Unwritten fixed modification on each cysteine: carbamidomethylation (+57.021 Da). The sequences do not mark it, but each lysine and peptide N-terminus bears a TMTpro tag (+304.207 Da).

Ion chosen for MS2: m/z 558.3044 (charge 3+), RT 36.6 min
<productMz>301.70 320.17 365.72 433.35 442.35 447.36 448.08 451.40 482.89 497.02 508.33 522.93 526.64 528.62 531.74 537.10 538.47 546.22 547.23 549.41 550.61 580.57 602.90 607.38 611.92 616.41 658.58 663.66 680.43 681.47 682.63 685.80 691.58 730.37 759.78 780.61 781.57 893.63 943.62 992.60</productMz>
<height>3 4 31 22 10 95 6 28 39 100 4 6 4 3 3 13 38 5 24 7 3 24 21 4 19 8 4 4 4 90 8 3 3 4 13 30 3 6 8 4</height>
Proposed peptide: HCQYVTEK (firm)
Calculated mass: 1671.8900 Da; Matched intensity: 82%; Protein match: Fructose-bisphosphate aldolase (Aldoart2, A6ZI47); Organism: Mus musculus; Precursor neutral mass: 1671.891 Da; Residues the ladder does not order: none
Peak assignments: 451.40 = y1 +K, 580.57 = y2 +E, 681.47 = y3 +T, 780.61 = y4 +V, 943.62 = y5 +Y, 616.41 = y7^2 +CQ, 442.35 = b1 +H, 301.70 = b2^2 +C, 730.37 = b3 +Q, 365.72 = b3^2, 893.63 = b4 +Y, 447.36 = b4^2, 992.60 = b5 +V, 497.02 = b5^2, 547.23 = b6^2 +T, 611.92 = b7^2 +E, 433.35 = y1-H2O, 607.38 = y7-H2O^2, 538.47 = b6-H2O^2, 602.90 = b7-H2O^2, 682.63 = y3 isotope, 781.57 = y4 isotope

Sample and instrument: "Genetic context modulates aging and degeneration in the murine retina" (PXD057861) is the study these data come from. Species of origin: Mus musculus. Sample conditions: material: retina; mixed conditions: nine mouse strains at 4, 12 and 18 months, both sexes, plus pooled carrier channel. The digesting enzyme was trypsin. Acquired on Orbitrap Eclipse with CID. Expect fragment mass errors of up to 0.5 m/z.